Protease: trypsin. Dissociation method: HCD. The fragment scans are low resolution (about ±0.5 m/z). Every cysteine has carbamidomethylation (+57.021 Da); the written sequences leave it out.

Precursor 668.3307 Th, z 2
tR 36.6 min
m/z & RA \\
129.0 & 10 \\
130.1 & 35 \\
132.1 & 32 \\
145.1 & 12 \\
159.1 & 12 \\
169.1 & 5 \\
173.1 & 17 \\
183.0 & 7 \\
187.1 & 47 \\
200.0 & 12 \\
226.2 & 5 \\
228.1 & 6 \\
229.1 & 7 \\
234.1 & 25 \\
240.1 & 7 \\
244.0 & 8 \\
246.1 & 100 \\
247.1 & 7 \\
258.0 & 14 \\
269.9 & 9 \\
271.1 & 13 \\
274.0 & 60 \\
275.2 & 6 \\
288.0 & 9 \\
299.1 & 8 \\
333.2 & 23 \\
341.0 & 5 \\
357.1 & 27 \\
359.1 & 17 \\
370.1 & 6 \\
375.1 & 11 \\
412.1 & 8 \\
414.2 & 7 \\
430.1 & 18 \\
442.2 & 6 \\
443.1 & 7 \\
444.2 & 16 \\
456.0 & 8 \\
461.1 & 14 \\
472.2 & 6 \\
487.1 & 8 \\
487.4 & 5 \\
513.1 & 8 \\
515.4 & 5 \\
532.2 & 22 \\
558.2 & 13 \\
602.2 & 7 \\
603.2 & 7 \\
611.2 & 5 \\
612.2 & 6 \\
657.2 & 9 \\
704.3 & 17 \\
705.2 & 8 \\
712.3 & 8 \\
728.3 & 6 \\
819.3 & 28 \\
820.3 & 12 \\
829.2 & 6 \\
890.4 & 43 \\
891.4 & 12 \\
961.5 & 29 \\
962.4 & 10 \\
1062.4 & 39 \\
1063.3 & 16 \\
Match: SWTAADTAAQVSK, probability 99%
Molecular formula: C57H90N16O21 | Monoisotopic mass: 1334.6466 Da | Precursor mass error: +0.2 ppm | Matched intensity: 58% | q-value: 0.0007 | Neutral mass: 1334.647 Da | Order not fixed by the main ion series: S1-W2, T7-A8, S12-K13
Ion assignments: 234.1 y(2), 333.2 y(3), 461.1 y(4), 532.2 y(5), 704.3 y(7), 819.3 y(8), 890.4 y(9), 961.5 y(10), 1062.4 y(11), 274.0 b(2), 375.1 b(3), 129.0 y(1)-H2O, 130.1 y(1)-NH3, 443.1 y(4)-H2O, 444.2 y(4)-NH3, 357.1 b(3)-H2O, 246.1 a(2), 159.1 imm(W), 820.3 y(8) M+1, 891.4 y(9) M+1, 962.4 y(10) M+1, 1063.3 y(11) M+1